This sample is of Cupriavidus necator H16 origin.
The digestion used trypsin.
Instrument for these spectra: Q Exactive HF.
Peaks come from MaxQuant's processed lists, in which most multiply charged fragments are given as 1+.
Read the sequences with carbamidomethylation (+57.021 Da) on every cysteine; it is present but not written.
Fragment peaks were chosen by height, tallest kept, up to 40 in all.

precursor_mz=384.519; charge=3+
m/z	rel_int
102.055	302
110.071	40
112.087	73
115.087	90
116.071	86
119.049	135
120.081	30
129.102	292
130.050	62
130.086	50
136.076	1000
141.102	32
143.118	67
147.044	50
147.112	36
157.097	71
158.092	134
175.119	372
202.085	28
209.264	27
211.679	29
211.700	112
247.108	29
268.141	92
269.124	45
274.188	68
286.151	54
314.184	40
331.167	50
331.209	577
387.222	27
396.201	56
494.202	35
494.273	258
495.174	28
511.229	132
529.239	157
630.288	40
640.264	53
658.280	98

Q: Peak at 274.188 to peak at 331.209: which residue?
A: It works out to 57.021, which fits glycine (G) (residue mass 57.021).

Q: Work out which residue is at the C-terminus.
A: Residue: arginine (R).

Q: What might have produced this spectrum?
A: {"ERQDEYGVR": "very high, 99%"}

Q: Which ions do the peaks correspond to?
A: 102.055 a1, 112.087 imm. R-NH3, 129.102 int GV-CO, 136.076 imm. Y, 157.097 int GV, 158.092 y1-NH3, 175.119 y1, 268.141 b2-H2O, 269.124 b2-NH3, 274.188 y2, 286.151 b2, 314.184 y3-NH3, 331.209 y3, 396.201 b3-H2O, 494.273 y4, 511.229 b4-H2O, 529.239 b4, 630.288 a5, 640.264 b5-H2O, 658.280 b5

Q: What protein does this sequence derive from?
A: Acetyl-CoA C-acyltransferase (H16_A1528, Q0KBG1), residues 164 to 172.